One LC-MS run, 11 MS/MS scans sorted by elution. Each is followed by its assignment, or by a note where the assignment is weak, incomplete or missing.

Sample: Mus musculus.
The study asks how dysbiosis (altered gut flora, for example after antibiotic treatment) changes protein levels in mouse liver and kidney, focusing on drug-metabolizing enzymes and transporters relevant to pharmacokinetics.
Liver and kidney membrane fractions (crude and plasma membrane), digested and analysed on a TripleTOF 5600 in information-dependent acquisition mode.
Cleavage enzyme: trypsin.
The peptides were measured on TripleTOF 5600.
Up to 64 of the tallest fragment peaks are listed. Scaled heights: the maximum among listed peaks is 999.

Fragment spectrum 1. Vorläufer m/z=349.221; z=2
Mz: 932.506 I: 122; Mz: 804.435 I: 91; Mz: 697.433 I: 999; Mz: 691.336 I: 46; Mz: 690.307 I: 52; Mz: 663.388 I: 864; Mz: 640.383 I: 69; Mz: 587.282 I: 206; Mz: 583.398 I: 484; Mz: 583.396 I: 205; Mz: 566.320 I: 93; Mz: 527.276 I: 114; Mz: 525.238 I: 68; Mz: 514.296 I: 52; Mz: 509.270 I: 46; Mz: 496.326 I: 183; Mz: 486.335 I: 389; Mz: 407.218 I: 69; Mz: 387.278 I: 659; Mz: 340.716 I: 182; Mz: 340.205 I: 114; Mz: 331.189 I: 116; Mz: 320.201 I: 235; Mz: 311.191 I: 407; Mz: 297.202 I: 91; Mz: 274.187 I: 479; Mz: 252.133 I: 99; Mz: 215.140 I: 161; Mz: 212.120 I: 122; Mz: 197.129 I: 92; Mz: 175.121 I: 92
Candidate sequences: no peptide assigned

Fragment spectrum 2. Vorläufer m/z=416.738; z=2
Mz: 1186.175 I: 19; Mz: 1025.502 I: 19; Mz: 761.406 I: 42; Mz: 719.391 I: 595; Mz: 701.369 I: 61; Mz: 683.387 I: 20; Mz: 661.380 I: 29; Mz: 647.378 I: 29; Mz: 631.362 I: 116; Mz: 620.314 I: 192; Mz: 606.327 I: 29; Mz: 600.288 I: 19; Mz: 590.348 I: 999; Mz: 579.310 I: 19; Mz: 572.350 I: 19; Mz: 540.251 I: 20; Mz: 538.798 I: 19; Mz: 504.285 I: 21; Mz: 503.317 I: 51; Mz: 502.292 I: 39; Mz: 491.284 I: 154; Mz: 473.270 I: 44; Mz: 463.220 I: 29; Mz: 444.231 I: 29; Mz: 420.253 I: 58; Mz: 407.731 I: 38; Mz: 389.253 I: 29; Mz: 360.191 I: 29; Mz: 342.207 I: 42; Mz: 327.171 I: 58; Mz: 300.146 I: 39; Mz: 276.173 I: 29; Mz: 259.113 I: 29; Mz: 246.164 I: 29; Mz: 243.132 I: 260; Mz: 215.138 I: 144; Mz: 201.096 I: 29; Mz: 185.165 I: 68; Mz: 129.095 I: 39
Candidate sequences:
1. IEVASSVK [65%]
Matched peaks:
215.138  a2
243.132  b2
342.207  b3
407.731  p-H2O++
420.253  y4
473.270  y5-H2O
491.284  y5
572.350  y6-H2O
590.348  y6
701.369  y7-H2O
719.391  y7

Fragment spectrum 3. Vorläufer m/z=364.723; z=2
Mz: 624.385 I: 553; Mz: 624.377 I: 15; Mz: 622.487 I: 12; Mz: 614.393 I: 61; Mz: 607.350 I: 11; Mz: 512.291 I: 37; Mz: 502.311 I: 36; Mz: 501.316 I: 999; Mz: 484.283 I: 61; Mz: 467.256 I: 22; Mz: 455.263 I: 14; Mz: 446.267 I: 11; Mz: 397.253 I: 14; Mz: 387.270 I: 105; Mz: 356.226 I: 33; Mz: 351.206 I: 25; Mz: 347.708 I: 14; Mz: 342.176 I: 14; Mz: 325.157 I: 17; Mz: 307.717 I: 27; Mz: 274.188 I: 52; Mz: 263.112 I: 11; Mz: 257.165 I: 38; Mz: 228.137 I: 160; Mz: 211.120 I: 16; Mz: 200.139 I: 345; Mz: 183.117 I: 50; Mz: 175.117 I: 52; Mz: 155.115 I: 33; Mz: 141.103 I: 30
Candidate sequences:
1. NIGIGVR [45%]
2. NIGGIVR [5%]
The order of two neighbouring residues is in doubt.
Matched peaks for the first candidate:
175.117  y1
200.139  a2
228.137  b2
257.165  a3
274.188  y2
455.263  b5
484.283  y5-NH3
501.316  y5
614.393  y6

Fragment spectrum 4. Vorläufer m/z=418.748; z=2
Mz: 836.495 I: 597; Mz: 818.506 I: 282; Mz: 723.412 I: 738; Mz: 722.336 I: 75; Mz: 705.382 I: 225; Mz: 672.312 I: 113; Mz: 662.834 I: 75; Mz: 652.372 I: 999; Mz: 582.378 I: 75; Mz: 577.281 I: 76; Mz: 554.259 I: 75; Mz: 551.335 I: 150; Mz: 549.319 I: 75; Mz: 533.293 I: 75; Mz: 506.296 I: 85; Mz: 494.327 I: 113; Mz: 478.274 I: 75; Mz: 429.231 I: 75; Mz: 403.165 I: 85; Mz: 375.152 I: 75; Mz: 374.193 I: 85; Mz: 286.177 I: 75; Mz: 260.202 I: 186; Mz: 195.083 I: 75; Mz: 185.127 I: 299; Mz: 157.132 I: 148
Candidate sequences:
1. IATGSFLK [60%]
Matched peaks:
157.132  a2
185.127  b2
260.202  y2
286.177  b3
652.372  y6
723.412  y7
836.495  p

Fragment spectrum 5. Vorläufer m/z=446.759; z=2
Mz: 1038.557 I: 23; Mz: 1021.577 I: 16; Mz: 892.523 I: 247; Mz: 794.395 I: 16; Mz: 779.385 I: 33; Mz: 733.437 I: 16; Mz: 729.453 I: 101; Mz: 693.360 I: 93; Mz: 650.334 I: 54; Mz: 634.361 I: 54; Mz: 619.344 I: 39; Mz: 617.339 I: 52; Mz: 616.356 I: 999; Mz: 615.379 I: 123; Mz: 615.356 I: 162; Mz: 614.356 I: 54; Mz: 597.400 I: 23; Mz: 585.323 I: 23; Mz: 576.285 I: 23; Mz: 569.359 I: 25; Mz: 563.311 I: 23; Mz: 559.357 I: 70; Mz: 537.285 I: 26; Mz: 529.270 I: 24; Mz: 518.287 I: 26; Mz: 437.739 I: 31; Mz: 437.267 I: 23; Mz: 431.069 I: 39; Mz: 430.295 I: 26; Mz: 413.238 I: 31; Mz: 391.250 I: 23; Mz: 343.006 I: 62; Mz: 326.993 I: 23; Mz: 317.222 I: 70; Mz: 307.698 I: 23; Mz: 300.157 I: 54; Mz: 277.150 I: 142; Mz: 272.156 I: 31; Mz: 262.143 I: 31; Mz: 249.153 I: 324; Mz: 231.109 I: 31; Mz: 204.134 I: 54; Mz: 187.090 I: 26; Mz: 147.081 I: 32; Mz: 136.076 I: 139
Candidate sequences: unknown

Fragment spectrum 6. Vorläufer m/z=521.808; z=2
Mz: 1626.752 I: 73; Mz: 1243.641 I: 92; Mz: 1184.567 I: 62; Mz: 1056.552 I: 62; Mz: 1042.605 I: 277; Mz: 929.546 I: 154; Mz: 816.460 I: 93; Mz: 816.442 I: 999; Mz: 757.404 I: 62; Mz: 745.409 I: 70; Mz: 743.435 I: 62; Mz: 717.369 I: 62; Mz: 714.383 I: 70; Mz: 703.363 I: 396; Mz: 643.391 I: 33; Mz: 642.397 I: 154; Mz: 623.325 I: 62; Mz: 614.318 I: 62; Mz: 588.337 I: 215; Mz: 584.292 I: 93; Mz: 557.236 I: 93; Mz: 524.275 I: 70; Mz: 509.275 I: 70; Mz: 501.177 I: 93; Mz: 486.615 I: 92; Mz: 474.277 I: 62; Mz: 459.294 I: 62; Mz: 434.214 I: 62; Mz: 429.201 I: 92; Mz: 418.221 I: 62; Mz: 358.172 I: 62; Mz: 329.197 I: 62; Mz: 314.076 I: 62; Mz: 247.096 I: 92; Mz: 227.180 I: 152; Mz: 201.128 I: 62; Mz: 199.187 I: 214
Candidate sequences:
1. LLIDEAIQK [98%]
Source protein: Serine--tRNA ligase, cytoplasmic (Sars1, P26638) | Location: 108-116 | Stretches of unproven order: A6-K9
Matched peaks:
429.201  int. IDEA
459.294  y4
588.337  y5
703.363  y6
816.442  y7

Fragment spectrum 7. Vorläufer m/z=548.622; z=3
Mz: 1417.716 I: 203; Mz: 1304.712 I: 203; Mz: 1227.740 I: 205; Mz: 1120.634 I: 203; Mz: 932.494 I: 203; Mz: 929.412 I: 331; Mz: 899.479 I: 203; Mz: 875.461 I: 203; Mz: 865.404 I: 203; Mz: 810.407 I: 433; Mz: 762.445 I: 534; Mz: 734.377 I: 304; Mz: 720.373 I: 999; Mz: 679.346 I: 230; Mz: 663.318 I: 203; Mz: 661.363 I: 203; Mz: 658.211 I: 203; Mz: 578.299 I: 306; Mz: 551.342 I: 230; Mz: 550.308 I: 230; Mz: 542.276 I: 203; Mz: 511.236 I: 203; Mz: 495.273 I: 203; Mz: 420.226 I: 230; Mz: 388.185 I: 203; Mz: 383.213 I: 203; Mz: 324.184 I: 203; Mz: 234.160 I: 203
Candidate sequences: unassigned

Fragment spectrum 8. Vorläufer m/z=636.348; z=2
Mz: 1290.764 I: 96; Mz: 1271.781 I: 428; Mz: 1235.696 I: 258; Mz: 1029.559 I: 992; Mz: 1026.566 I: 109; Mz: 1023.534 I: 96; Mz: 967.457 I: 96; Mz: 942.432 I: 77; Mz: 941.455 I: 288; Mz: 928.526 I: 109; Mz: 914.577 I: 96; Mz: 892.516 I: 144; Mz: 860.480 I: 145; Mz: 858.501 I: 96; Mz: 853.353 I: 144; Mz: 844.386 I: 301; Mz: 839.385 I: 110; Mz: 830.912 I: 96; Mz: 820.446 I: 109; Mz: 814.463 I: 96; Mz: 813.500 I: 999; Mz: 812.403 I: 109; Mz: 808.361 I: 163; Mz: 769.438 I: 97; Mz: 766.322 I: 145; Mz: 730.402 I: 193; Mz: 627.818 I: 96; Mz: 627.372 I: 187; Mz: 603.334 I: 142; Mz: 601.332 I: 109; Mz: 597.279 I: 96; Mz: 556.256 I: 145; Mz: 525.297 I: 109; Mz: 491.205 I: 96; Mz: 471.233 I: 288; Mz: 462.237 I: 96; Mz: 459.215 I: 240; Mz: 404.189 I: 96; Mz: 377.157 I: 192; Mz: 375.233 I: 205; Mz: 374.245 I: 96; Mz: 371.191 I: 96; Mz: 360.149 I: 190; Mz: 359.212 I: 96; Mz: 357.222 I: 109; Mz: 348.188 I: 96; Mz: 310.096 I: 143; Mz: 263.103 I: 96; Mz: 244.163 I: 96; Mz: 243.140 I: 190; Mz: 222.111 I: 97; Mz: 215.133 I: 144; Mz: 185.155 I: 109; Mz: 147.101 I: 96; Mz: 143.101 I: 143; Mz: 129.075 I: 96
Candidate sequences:
1. LETDPDIIISR [60%]
Matched peaks:
357.222  y3-H2O
375.233  y3
459.215  b4
556.256  b5
928.526  y8
1029.559  y9

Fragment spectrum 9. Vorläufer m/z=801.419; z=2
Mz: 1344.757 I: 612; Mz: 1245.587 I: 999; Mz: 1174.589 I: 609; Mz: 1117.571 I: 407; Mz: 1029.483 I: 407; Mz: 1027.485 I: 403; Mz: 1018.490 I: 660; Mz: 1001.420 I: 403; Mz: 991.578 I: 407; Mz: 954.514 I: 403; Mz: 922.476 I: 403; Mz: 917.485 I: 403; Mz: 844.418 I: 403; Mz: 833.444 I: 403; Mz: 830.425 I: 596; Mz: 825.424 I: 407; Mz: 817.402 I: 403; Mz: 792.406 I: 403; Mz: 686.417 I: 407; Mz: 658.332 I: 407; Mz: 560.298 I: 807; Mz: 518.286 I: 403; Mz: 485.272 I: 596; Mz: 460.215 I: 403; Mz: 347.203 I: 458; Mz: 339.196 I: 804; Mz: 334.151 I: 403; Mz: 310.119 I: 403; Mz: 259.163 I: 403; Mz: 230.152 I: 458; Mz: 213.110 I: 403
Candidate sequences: none found

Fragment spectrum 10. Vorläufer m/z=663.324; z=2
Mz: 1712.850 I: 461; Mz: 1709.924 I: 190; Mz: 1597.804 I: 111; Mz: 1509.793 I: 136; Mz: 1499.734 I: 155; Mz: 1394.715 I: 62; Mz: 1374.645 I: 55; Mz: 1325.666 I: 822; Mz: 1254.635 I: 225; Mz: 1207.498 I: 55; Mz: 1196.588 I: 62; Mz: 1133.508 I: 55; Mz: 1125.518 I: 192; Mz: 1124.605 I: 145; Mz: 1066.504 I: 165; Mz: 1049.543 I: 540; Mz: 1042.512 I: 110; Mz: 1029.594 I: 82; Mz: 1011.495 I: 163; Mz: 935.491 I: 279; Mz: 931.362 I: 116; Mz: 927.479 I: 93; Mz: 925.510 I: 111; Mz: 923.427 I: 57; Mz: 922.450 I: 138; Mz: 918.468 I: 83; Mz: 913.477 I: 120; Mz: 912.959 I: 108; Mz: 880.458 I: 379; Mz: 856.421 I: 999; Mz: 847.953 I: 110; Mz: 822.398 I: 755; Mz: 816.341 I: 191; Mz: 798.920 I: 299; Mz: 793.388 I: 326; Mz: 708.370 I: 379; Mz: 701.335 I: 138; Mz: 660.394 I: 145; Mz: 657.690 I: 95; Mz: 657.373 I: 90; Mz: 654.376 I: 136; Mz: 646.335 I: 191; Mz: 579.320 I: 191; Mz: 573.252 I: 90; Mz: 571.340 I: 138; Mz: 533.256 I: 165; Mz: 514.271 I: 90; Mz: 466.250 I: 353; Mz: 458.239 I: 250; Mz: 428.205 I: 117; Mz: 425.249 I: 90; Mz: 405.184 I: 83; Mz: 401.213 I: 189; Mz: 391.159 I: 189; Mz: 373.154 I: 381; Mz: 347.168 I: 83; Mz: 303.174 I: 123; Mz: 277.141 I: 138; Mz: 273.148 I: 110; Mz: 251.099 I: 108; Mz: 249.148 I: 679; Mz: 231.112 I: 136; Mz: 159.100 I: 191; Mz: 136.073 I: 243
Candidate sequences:
1. EFNLNELYQR [98%]
Source protein: Thioredoxin-related transmembrane protein 2 (Tmx2, Q9D710) | Location: 254-263 | Stretches of unproven order: L7-Y8, Q9-R10
Matched peaks:
136.073  imm Y
303.174  y2
373.154  b3-H2O
391.159  b3
579.320  y4
708.370  y5
822.398  y6
918.468  y7-NH3
935.491  y7
1049.543  y8
1133.508  b9-H2O
1196.588  y9

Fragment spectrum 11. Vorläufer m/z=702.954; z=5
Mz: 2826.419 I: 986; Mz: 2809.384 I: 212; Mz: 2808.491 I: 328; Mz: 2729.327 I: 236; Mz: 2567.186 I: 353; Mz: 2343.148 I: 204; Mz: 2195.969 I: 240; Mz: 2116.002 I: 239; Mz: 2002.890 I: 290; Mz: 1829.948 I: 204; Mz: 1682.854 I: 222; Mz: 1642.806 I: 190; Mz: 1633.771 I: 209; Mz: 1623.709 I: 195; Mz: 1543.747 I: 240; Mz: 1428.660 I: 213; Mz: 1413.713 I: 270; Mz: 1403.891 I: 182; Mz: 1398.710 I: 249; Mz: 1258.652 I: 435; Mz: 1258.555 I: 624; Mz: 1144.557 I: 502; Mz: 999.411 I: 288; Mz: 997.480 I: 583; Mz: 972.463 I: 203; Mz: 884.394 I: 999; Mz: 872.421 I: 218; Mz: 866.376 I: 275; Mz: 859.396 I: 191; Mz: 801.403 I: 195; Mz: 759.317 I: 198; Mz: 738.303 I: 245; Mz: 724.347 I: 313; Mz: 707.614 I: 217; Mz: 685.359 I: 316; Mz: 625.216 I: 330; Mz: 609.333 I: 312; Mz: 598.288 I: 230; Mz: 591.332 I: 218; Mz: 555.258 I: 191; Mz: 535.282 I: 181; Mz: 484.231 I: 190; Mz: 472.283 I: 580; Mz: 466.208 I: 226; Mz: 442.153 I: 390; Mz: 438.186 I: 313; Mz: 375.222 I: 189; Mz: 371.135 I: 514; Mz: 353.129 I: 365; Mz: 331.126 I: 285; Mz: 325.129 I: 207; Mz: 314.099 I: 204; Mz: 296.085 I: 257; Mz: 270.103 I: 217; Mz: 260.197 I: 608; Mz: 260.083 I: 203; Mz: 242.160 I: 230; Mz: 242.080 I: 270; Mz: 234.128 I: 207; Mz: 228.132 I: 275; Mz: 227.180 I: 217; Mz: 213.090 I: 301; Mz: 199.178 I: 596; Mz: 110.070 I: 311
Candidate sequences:
1. LLQDSGAPDGTLNIIHGQHDAVNFIC[Carbamidomethyl]DHPDIK [90%]
Source protein: Methylmalonate-semialdehyde/malonate-semialdehyde dehydrogenase [acylating], mitochondrial (Aldh6a1, Q9EQ20) | Location: 224-255 | Stretches of unproven order: L1-A7, D9-L12, N13-I14, H16-H19, D20-N23, C26-D27, I31-K32
Matched peaks:
110.070  imm H
199.178  a2
228.132  y4-NH3++
260.197  y2
331.126  int. QDS
375.222  y3
472.283  y4
591.332  y5-H2O
598.288  int. PDGTLN
609.333  y5
685.359  b7
866.376  y7-H2O
884.394  y7
997.480  y8
1144.557  y9
1413.713  y25++
1543.747  y13
1633.771  y30-H2O++
2002.890  y17
2116.002  y18
2343.148  y20
2729.327  y24
2809.384  y25-NH3